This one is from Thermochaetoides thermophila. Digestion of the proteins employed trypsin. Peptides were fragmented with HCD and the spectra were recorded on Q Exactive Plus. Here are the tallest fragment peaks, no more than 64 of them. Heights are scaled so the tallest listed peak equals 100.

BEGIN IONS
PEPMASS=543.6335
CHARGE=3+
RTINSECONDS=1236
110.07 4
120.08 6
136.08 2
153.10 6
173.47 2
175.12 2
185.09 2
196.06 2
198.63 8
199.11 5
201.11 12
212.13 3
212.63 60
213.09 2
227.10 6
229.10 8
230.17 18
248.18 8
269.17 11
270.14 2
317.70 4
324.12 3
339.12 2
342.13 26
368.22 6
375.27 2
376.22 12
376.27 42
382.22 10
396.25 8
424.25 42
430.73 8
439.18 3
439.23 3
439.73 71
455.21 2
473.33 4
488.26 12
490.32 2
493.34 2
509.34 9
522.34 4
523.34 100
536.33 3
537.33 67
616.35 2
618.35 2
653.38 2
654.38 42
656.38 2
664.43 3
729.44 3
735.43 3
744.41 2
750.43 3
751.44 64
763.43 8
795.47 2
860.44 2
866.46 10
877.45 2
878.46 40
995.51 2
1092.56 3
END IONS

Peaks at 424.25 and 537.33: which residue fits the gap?
The spacing of 113.08 matches leucine or isoleucine (L/I), whose residue mass is 113.08.

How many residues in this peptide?
The peptide has 9 residues.

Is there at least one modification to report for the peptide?
Yes, specifically a TMT 6/10/11-plex tag on the N-terminus, carbamidomethylation on H1 and a TMT 6/10/11-plex tag on K9.

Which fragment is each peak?
376.27 y1
523.34 y2
654.38 y3
751.44 y4
376.22 y4++
866.46 y5
995.51 y6
1092.56 y7
424.25 b1
212.63 b1++
537.33 b2
269.17 b2++
317.70 b3++
763.43 b4
382.22 b4++
878.46 b5
439.73 b5++
488.26 b6++
860.44 b5-H2O
430.73 b5-H2O++
396.25 a1
509.34 a2
735.43 a4
185.09 DP-CO internal
199.11 PE-CO internal
201.11 PM-CO internal
213.09 DP internal
227.10 PE internal
229.10 PM internal
324.12 PED-H2O internal
342.13 PED internal
439.18 PEDP internal
455.21 LPED internal
110.07 imm H
120.08 imm F
230.17 cleaved tag

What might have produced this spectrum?
(+229.16)-H(+57.02)LPEDPMFK(+229.16) (prob. 90%)

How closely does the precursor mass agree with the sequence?
The calculated m/z comes out at 543.6339, for an error of -0.7 ppm.

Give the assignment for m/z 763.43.
m/z 763.43 is identified as b4, representing the first 4 residues (HLPE), charge 1+.

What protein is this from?
Citrate synthase (CTHT_0008530, G0S029, Chaetomium thermophilum), residues 376 to 384.